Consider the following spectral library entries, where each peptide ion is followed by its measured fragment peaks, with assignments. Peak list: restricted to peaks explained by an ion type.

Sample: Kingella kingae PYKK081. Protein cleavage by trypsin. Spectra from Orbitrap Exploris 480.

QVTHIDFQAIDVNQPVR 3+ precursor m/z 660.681
120.081  22 "F immonium"
158.094  13 "y1-NH3"
175.120  10 "y1"
200.140  3 "a2"
229.118  4 "ID internal"
243.108  4 "NQ internal"
354.218  5 "y3-NH3"
371.239  22 "y3"
448.227  5 "b4-H2O"
462.243  4 "y8-NH3²⁺"
467.227  6 "THID internal"
499.298  7 "y4"
512.256  8 "b9-NH3²⁺"
562.291  5 "b5-NH3"
579.328  4 "b5"
613.341  34 "y5"
676.339  11 "b6-H2O"
677.326  26 "b6-NH3"
695.375  4 "y6-NH3"
712.413  36 "y6"
827.436  100 "y7"
841.424  18 "b7"
922.494  33 "y8-H2O"
940.518  30 "y8"
951.471  19 "b8-H2O"
969.479  15 "b8"
1011.554  29 "y9"
1023.480  10 "b9-NH3"
1040.518  23 "b9"
ID confidence: 99%

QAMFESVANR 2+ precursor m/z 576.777
120.081  83 "F immonium"
172.108  30 "a2"
175.118  17 "y1"
182.093  44 "b2-H2O"
183.077  7 "b2-NH3"
200.104  24 "b2"
249.125  11 "FE-CO internal"
258.146  9 "SVA internal"
277.116  18 "FE internal"
313.131  9 "b3-H2O"
314.116  22 "b3-NH3"
331.144  16 "b3"
360.200  24 "y3"
459.265  12 "y4"
546.300  90 "y5"
675.343  74 "y6"
822.409  100 "y7"
953.453  94 "y8"
1024.476  16 "y9"
ID confidence: 99%

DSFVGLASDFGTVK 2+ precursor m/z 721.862
120.081  87 "F immonium"
129.102  17 "y1-H2O"
147.113  16 "y1"
201.125  12 "TV internal"
332.125  43 "b3-H2O"
350.135  18 "b3"
551.323  15 "y5"
753.381  22 "y7"
824.413  28 "y8"
937.504  13 "y9"
976.499  13 "y10-H2O"
994.529  100 "y10"
ID confidence: 99%